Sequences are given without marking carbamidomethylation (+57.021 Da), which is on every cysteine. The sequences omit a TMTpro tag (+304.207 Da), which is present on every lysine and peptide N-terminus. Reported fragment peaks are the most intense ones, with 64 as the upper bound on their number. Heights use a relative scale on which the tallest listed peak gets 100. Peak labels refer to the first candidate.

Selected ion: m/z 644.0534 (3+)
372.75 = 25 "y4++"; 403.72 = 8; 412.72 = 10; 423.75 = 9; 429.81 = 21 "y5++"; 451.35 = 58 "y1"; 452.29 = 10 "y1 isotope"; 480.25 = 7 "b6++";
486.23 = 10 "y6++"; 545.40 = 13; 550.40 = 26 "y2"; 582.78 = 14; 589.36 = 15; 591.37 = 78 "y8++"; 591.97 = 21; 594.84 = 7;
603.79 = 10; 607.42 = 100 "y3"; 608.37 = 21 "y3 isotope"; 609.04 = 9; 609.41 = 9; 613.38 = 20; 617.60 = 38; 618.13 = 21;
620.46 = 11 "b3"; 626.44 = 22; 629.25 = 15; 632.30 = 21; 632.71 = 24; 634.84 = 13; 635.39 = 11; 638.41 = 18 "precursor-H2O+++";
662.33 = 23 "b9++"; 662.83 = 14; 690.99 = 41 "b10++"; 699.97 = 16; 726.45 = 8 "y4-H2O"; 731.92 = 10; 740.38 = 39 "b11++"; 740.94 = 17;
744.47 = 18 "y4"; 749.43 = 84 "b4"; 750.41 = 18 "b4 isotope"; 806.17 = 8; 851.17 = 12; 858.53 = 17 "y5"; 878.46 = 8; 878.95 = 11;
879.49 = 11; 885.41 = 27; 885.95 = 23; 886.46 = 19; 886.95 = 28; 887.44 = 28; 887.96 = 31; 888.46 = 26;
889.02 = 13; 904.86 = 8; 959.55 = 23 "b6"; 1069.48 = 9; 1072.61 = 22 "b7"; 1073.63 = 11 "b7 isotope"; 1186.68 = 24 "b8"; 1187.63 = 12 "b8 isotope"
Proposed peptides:
* MALEPLLNHGVK: 99%
Modified residues: only the fixed ones; Backbone bonds with an ion: 8 of 11; Protein: Nicotinate-nucleotide--dimethylbenzimidazole phosphoribosyltransferase (cobT, A0A291Q6R8); Location: 309-320; Species: Streptomyces formicae; Neutral mass: 1929.138 Da; Order not shown by the fragments: M1-L3, P5-L6

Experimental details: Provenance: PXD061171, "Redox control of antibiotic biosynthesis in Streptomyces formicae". The sample was prepared from Streptomyces formicae. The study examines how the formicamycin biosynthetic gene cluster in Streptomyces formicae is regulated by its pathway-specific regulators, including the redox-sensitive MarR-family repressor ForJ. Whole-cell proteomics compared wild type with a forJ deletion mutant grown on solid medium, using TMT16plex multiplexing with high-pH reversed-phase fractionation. The sample: material: whole-cell biomass; medium: SFM agar; time: 5 days growth. Cleavage enzyme: trypsin. Mass spectrometer: Orbitrap Eclipse. Fragmentation method: CID. Fragments were measured at unit resolution, so match them within 0.5 m/z.